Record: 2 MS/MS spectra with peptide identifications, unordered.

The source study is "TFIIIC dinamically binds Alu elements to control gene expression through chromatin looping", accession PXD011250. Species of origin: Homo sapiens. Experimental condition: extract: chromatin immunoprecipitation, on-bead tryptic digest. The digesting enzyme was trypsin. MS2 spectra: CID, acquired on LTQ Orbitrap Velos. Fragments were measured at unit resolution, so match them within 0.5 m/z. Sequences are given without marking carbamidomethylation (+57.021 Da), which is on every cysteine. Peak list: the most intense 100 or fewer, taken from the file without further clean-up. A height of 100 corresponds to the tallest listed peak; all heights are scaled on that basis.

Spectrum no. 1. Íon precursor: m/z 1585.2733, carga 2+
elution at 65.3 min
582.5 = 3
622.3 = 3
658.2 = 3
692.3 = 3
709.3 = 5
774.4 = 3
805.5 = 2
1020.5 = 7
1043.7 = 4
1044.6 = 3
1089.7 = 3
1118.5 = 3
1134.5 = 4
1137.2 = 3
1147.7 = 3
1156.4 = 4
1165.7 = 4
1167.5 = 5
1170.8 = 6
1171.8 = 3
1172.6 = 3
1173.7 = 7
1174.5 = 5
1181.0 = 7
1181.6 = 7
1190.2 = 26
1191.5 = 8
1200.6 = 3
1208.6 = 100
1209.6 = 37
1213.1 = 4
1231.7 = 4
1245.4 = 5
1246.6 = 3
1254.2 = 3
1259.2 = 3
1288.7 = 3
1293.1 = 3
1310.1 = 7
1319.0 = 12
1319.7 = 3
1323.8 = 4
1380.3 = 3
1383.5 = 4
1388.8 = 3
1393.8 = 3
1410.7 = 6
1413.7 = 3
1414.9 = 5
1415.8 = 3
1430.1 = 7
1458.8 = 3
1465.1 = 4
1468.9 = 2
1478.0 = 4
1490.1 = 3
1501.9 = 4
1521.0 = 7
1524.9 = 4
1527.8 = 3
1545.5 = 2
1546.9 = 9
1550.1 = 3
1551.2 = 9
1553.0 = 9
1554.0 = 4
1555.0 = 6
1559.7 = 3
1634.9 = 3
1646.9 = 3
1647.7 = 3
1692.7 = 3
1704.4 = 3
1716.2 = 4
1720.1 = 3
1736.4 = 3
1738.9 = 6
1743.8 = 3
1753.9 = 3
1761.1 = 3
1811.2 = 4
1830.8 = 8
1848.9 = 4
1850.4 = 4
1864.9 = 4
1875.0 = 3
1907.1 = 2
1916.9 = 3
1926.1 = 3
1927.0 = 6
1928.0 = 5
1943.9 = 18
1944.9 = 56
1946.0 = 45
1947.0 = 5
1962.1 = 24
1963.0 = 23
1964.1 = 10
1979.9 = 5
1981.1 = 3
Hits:
- QLYEEEIRELQSQISDTSVVLSMDNSR: very high, 99%
Mods: none
Intensity explained: 52%
Taxon: Homo sapiens
Peak annotations: 1208.6 is y11, 1944.9 is b16-NH3, 1946.0 is b16-NH3 M+1, 1209.6 is y11 M+1, 1962.1 is b16, 1943.9 is b16-H2O, 1319.0 is y23++, 1191.5 is y11-NH3, 1020.5 is y9, 1173.7 is b9-NH3, 1738.9 is y16, 1410.7 is y13, 1174.5 is b9-NH3 M+1, 709.3 is y6, 1848.9 is y17-H2O, 1501.9 is b12-NH3, 1646.9 is b13, 774.4 is b6-H2O, 1172.6 is b9-H2O, 1254.2 is y22++, 692.3 is y6-NH3, 1634.9 is y15-NH3, 622.3 is y5, 1647.7 is b13 M+1, 1413.7 is b11-H2O

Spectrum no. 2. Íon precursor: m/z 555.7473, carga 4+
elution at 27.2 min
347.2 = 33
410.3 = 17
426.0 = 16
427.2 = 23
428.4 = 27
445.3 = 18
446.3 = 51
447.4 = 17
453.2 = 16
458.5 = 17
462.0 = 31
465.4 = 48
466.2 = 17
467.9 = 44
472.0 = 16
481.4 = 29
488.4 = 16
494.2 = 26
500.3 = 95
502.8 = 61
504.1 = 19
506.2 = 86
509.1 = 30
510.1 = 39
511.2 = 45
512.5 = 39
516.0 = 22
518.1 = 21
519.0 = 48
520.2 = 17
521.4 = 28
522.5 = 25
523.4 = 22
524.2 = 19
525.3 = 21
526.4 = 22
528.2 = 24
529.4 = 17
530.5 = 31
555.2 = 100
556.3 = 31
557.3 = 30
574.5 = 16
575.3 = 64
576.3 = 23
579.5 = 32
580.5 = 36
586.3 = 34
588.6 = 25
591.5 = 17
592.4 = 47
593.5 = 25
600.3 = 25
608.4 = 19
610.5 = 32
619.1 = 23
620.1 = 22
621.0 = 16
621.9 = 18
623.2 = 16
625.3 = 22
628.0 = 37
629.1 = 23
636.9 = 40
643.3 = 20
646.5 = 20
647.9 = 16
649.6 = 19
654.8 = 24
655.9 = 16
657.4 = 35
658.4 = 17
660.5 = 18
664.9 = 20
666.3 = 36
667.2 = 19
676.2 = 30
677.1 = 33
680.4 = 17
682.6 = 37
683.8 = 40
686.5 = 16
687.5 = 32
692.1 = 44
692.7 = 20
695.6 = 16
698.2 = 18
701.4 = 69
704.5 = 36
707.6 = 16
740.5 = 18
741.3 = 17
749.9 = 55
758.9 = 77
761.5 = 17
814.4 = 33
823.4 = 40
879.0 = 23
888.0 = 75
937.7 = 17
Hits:
- EFKRNDHDDDEDEEVISK: very high, 99%
Mods: none
Intensity explained: 18%
Taxon: Homo sapiens
Peak annotations: 758.9 is b12++, 888.0 is b14++, 701.4 is b11++, 575.3 is y5, 446.3 is y4, 823.4 is b13++, 636.9 is b10++, 704.5 is y6, 347.2 is y3, 579.5 is b9++, 576.3 is y5 M+1, 447.4 is y4 M+1